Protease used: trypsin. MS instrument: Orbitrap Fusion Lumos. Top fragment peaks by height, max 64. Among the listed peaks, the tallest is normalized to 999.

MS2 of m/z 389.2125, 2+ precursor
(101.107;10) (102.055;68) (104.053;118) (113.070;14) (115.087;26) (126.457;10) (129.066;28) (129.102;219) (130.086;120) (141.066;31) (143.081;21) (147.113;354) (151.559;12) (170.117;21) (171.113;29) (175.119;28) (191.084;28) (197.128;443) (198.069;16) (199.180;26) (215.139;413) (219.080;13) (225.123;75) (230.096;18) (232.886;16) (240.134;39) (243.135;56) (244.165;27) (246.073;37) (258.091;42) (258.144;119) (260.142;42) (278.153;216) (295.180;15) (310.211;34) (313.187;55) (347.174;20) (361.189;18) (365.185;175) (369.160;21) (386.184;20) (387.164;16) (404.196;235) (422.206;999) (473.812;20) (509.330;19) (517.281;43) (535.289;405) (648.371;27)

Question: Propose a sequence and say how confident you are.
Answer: {"ELIGSMK": "near certain, 99%"}

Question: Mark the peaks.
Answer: 101.107 (immonium K); 102.055 (a1); 104.053 (immonium M); 129.102 (y1-H2O); 130.086 (y1-NH3); 147.113 (y1); 171.113 (int(IG)); 191.084 (int(SM-CO)); 215.139 (a2); 219.080 (int(SM)); 225.123 (b2-H2O); 240.134 (int(IGS-H2O)); 243.135 (b2); 258.144 (int(IGS)); 260.142 (y2-H2O); 278.153 (y2); 347.174 (y3-H2O); 365.185 (y3); 404.196 (y4-H2O); 422.206 (y4); 517.281 (y5-H2O); 535.289 (y5); 648.371 (y6)